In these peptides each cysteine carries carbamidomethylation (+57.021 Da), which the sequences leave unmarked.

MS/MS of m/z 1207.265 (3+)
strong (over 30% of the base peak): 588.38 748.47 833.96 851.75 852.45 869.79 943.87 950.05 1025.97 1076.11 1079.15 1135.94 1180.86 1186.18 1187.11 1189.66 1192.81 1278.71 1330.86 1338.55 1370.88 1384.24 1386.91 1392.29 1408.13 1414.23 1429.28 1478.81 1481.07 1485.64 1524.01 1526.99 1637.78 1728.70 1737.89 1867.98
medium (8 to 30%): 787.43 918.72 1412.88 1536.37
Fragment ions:
943.87 → y8
1278.71 → y11 +AYT
1481.07 → b13
869.79 → b15^2+ +WA
1637.78 → b29^2+
918.72 → b8-NH3
Top hit: [Carbamyl]-AQFGGQRFGEMEVWALEAYGAAYTLQEILTVK
Certainty: 30%
Observed mass: 3618.773 Da

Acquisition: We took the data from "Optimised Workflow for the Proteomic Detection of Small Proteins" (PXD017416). Sample source (organism): Bacillus subtilis subsp. subtilis str. 168. Sample details: strain: 168 trp+; material: cells; extract: Lys-C digest; method: LTQ Orbitrap Elite, CID. Ion dissociation was performed by CID. The fragment scans are low resolution (about ±0.5 m/z).